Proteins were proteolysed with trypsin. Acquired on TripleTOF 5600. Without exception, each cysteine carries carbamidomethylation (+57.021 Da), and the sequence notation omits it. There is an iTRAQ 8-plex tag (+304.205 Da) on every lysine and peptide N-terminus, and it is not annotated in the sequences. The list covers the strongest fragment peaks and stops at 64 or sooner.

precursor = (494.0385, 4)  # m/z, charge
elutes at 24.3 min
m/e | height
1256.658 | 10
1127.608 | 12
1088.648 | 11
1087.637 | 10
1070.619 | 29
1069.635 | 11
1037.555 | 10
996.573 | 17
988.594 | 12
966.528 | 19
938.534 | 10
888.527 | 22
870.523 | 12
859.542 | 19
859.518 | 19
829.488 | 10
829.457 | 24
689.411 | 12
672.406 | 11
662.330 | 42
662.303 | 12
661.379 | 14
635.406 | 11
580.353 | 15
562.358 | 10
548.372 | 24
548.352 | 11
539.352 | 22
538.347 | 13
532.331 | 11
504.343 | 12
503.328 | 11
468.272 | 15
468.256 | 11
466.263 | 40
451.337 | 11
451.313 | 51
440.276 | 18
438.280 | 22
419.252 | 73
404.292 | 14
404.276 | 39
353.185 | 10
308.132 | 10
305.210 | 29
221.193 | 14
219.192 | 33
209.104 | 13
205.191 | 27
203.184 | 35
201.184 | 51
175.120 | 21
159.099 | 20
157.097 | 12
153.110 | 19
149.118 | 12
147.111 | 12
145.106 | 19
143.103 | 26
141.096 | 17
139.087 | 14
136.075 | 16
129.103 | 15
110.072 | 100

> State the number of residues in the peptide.
13 residues in total.

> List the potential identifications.
#1 VVLAGDHMQVAPK (confident)

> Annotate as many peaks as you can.
451.313 = y_1 | 548.372 = y_2 | 404.276 = b_1 | 859.518 = b_6 | 996.573 = b_7 | 1127.608 = b_8 | 829.488 = y_5-NH3 | 110.072 = imm H | 305.210 = intact tag